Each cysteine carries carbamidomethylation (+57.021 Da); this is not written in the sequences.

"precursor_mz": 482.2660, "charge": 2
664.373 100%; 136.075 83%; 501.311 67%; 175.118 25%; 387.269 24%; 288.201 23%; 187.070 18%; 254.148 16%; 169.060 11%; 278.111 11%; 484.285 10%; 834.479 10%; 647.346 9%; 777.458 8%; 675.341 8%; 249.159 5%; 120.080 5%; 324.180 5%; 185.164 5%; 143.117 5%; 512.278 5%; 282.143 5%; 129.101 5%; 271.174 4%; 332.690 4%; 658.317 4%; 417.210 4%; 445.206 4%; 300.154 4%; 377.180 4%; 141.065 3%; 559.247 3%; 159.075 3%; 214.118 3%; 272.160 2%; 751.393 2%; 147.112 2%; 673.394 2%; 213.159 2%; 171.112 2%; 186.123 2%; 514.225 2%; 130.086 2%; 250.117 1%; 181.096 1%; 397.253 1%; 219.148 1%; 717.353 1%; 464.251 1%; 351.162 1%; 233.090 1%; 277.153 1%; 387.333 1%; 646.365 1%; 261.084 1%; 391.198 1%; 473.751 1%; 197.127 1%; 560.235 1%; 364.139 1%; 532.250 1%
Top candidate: EGIYNVIR [very strong]
PTMs: none
Calculated mass: 962.5185 Da
Mass error: -1.1 ppm
Explained intensity: 87%
Cleavages seen: 7 of 7
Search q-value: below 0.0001
From protein: Kinesin heavy chain (unc-116, P34540)
Location: 563-570
Observed mass: 962.517 Da
Order not fixed by the main ion series: none
Annotation:
664.373 100% <y5>; 136.075 83% <Imm-Y>; 501.311 67% <y4>; 175.118 25% <y1>; 387.269 24% <y3>; 288.201 23% <y2>; 187.070 18% <b2>; 254.148 16% <unknown>; 169.060 11% <b2-H2O>; 278.111 11% <int. YN>; 484.285 10% <y4-NH3>; 834.479 10% <y7>; 647.346 9% <y5-NH3>; 777.458 8% <y6>; 675.341 8% <unknown>; 249.159 5% <int. IY-CO>; 120.080 5% <unknown>; 324.180 5% <y5-NH3++>; 185.164 5% <int. VI-CO>; 143.117 5% <int. GI-CO>; 512.278 5% <unknown>; 282.143 5% <b3-H2O>; 129.101 5% <unknown>; 271.174 4% <y2-NH3>; 332.690 4% <y5++>; 658.317 4% <b6-H2O>; 417.210 4% <unknown>; 445.206 4% <b4-H2O>; 300.154 4% <b3>; 377.180 4% <int. YNV>; 141.065 3% <unknown>; 559.247 3% <b5-H2O>; 159.075 3% <a2>; 214.118 3% <int. NV>; 272.160 2% <a3>; 751.393 2% <unknown>; 147.112 2% <unknown>; 673.394 2% <unknown>; 213.159 2% <int. VI>; 171.112 2% <int. GI>; 186.123 2% <int. NV-CO>; 514.225 2% <unknown>; 130.086 2% <unknown>; 250.117 1% <int. YN-CO>; 181.096 1% <unknown>; 397.253 1% <unknown>; 219.148 1% <unknown>; 717.353 1% <unknown>; 464.251 1% <unknown>; 351.162 1% <unknown>; 233.090 1% <unknown>; 277.153 1% <int. IY>; 387.333 1% <unknown>; 646.365 1% <unknown>; 261.084 1% <unknown>; 391.198 1% <int. IYN>; 473.751 1% <prec-NH3++>; 197.127 1% <unknown>; 560.235 1% <b5-NH3>; 364.139 1% <unknown>; 532.250 1% <unknown>

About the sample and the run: This one is from Caenorhabditis elegans. Conditions of this sample: material: embryos; treatment: heat stress (26 °C); extract: GFP-Trap immunoprecipitation. Enzyme used for proteolysis: trypsin. Acquired on Orbitrap Exploris 480 with HCD.